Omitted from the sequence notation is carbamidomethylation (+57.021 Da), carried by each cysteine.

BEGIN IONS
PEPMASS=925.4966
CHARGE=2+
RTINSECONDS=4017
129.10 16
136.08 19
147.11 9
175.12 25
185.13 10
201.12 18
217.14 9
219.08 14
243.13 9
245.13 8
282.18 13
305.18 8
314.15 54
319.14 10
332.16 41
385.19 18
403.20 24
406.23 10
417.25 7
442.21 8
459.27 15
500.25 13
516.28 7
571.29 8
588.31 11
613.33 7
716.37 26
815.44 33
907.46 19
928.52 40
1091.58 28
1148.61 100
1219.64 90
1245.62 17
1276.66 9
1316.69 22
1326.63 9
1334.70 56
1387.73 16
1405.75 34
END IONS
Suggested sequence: ISM(ox)LAVAGYLVQENGIR
Probability correct: 0.99
Calculated monoisotopic mass: 1848.9768 Da
Bond coverage: 10 of 16
Stretches of unproven order: I1-S2, M3-V6, N14-I16
Ions assigned: y1 (175.12); y4 (459.27); y5 (588.31); y6 (716.37); y7 (815.44); y8 (928.52); y9 (1091.58); y10 (1148.61); y11 (1219.64); b2 (201.12); y5-17 (571.29); b6-18 (613.33); internal-LA (185.13); internal-M(ox)LA (332.16); immonium Y (136.08)

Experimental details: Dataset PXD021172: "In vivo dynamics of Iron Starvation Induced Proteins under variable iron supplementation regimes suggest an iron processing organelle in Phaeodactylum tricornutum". Taxon: Phaeodactylum tricornutum. Sample details: material: cells. Enzyme: trypsin. Spectra were acquired on Q Exactive Plus.